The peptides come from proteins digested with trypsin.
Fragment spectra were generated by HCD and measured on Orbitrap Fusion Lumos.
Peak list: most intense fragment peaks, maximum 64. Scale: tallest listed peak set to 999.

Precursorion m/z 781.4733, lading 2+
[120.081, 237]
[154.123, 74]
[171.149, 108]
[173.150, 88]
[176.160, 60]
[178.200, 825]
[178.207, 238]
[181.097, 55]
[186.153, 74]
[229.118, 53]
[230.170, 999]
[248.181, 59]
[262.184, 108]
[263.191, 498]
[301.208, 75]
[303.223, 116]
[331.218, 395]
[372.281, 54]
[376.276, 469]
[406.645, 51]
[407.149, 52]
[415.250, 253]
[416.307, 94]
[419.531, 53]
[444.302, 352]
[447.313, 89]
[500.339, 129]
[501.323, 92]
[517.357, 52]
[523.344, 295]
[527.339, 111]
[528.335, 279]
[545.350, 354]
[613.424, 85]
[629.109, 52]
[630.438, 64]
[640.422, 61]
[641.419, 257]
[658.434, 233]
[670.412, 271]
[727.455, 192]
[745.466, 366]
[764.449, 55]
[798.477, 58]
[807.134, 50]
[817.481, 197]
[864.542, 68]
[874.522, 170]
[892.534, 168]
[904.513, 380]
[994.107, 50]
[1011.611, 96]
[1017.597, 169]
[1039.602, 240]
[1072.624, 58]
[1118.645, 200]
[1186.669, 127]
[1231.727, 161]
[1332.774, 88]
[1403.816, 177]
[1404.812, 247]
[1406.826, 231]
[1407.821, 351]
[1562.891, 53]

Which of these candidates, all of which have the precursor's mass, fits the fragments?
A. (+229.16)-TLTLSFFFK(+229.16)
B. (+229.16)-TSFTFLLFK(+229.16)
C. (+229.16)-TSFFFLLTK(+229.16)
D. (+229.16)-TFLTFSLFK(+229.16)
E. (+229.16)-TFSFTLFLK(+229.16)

A = (+229.16)-TLTLSFFFK(+229.16). Looking at matched b and y ions, we get 16 for A, 6 for B, 4 for C, 6 for D and 4 for E.

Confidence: 99%
Identified fragments: 376.28 = y1, 523.34 = y2, 670.41 = y3, 817.48 = y4, 904.51 = y5, 1017.60 = y6, 1118.65 = y7, 1231.73 = y8, 331.22 = b1, 444.30 = b2, 545.35 = b3, 658.43 = b4, 745.47 = b5, 892.53 = b6, 1039.60 = b7, 1186.67 = b8, 527.34 = b3-H2O, 640.42 = b4-H2O, 727.46 = b5-H2O, 874.52 = b6-H2O, 303.22 = a1, 416.31 = a2, 517.36 = a3, 630.44 = a4, 864.54 = a6, 1011.61 = a7, 120.08 = imm(F), 230.17 = intact tag